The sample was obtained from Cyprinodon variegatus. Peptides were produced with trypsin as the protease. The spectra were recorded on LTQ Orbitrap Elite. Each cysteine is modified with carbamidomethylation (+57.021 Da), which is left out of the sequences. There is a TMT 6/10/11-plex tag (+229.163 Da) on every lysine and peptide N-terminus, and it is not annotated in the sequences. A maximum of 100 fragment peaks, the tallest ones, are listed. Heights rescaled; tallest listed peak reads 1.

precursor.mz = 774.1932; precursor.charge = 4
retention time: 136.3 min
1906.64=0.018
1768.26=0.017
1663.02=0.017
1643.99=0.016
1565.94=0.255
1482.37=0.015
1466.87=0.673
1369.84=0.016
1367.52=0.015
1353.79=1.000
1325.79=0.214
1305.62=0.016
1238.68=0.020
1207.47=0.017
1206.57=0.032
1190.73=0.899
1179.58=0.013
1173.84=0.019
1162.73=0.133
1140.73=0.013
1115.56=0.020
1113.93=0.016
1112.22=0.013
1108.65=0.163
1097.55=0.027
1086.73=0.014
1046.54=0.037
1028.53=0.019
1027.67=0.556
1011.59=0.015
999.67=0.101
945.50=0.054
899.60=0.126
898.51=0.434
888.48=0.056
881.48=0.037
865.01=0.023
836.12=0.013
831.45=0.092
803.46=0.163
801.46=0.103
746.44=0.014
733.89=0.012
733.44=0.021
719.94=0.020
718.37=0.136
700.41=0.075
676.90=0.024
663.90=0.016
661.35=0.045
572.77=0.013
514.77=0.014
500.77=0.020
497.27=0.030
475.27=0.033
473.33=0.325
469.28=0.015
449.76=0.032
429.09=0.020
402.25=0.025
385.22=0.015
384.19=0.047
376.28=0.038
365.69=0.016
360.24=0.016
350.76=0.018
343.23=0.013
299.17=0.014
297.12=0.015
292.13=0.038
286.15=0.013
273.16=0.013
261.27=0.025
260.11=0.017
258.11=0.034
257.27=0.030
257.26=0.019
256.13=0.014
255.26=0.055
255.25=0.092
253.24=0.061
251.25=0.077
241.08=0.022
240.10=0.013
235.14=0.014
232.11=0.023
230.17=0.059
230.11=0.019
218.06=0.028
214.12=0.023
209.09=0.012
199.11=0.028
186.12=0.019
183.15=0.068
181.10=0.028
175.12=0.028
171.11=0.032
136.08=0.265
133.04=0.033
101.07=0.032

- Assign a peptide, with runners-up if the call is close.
  KLAQQYYLVYQEPIPTGQLVQR
Confidence: very strong

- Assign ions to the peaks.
  y1	175.12
y3	402.25
y6	700.41
y7	801.46
y8	898.51
y8++	449.76
y9	1011.59
y10	1108.65
b2++	350.76
b4	899.60
b5	1027.67
b6	1190.73
b7	1353.79
b8	1466.87
b9	1565.94
b10++	865.01
y2-NH3	286.15
y3-NH3	385.22
y8-NH3	881.48
a5	999.67
a6	1162.73
a7	1325.79
internal PT-CO	171.11
internal PT-H2O	181.10
internal PT	199.11
internal QE-CO	230.11
internal QE-H2O	240.10
internal PTG	256.13
internal QE	258.11
internal QY	292.13
internal GQL	299.17
internal PTGQ	384.19
internal QLVQ	469.28
internal PTGQL	497.27
immonium Q	101.07
immonium Y	136.08
intact tag	230.17
Likely interfering peptide: GTSWGLGGTCVNVGCIPK (3+, m/z 774.41): y1 376.28, y2 473.33, b3 475.27, b4 661.35, b5 718.37, y4 746.44, y5 803.46, b6 831.45, b7 888.48, b8 945.50, b9 1046.54